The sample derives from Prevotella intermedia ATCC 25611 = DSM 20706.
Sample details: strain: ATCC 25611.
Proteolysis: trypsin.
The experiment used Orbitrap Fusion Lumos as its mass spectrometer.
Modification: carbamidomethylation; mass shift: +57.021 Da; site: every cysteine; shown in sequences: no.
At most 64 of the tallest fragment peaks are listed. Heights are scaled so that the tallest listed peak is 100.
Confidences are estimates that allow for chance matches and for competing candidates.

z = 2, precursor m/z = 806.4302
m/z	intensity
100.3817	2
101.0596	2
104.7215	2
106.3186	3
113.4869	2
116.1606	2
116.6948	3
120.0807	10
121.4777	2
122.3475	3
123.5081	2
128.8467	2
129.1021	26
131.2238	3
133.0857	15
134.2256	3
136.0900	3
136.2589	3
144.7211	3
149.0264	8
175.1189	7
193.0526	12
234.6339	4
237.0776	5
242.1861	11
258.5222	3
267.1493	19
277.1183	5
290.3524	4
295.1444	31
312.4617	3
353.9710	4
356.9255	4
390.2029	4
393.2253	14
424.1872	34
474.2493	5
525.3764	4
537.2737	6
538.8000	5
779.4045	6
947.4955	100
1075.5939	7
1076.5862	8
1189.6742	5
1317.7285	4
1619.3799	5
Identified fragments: 175.12 = y(1) +R | 393.23 = y(3) +AF | 779.40 = y(7) | 390.20 = y(7) 2+ | 947.50 = y(9) +PA | 474.25 = y(9) 2+ | 1075.59 = y(10) +K | 1317.73 = y(12) +EL | 295.14 = b(2) +FF | 424.19 = b(3) +E | 537.27 = b(4) +L | 267.15 = a(2) | 242.19 = int. LK | 277.12 = int. FE | 120.08 = immonium F
Top hit: FFELKPAATVDAFR (99%)
Chemical formula: C77H114N18O20
Matched intensity: 63%
Bond coverage: 7 of 13
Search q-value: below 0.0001
Measured neutral mass: 1610.846 Da